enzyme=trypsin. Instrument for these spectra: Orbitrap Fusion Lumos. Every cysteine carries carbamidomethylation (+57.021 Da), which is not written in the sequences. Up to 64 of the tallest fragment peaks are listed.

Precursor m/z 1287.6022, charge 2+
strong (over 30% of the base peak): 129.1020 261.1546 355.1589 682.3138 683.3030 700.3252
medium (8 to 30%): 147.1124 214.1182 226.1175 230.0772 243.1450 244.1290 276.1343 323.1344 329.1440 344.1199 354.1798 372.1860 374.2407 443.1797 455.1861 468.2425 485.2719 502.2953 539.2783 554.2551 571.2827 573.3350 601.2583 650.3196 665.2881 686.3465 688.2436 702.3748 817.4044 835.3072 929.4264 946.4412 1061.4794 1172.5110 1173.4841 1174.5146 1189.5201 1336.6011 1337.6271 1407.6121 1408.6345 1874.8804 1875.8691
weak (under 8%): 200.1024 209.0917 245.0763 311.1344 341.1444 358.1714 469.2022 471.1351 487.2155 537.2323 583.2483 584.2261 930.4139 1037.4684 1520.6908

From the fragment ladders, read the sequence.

Precursor (2+) at m/z 1287.6022: neutral mass 2573.190 Da.

y-ion series, C-terminus onward, starting at 19.018 (water plus a proton):
y1 147.1124: +128.0946 = K
y2 261.1546: +114.0422 = N
y3 374.2407: +113.0861 = L/I
y4 502.2953: +128.0546 = Q
y5 573.3350: +71.0397 = A
y6 702.3748: +129.0398 = E
y7 817.4044: +115.0296 = D
y8 946.4412: +129.0368 = E
y9 1061.4794: +115.0382 = D
y10 1189.5201: +128.0407 = Q
y11 1336.6011: +147.0810 = F
y? 1874.8804: +538.2793 = residues not identified by this step
Remainder from the last y ion to MH+: 699.32 = residues not identified by this step

From the N-terminus, the b series, with one proton (1.007) as its origin:
b2 214.1182: +213.1109 = possibly G + R, or N + V (order not shown)
b3 329.1440: +115.0258 = D
b4 443.1797: +114.0357 = N
b5 571.2827: +128.1030 = K
b6 700.3252: +129.0425 = E

These singly charged ions give only part of the sequence: [213.1109]DNKE[538.2793]FQDEDEAQLNK. Mass does not tell L from I, so L stands for either.

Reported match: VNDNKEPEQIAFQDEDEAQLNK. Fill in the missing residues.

- VN: calculated 213.111, observed 213.1109
- PEQIA: calculated 538.275, observed 538.2793
Whole peptide: calculated 2573.188 Da, measured 2573.190.

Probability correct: 0.99
Labelled peaks: 129.10 -> y(1)-H2O; 147.11 -> y(1); 200.10 -> internal AQ; 214.12 -> b(2); 230.08 -> internal ND; 243.15 -> y(2)-H2O; 244.13 -> y(2)-NH3; 245.08 -> internal DE; 261.15 -> y(2); 276.13 -> internal FQ; 311.13 -> b(3)-H2O; 329.14 -> b(3); 344.12 -> internal NDN; 355.16 -> internal PEQ; 358.17 -> internal DNK; 372.19 -> internal NKE; 374.24 -> y(3); 443.18 -> b(4); 468.24 -> internal PEQI; 485.27 -> y(4)-NH3; 487.22 -> internal DNKE; 502.30 -> y(4); 539.28 -> internal PEQIA; 554.26 -> b(5)-NH3; 571.28 -> b(5); 573.34 -> y(5); 682.31 -> b(6)-H2O; 683.30 -> b(6)-NH3; 686.35 -> internal PEQIAF; 700.33 -> b(6); 702.37 -> y(6); 817.40 -> y(7); 929.43 -> y(8)-NH3; 946.44 -> y(8); 1037.47 -> b(9)-NH3; 1061.48 -> y(9); 1172.51 -> y(10)-NH3; 1189.52 -> y(10); 1336.60 -> y(11); 1874.88 -> y(16); 1875.87 -> y(16) M+1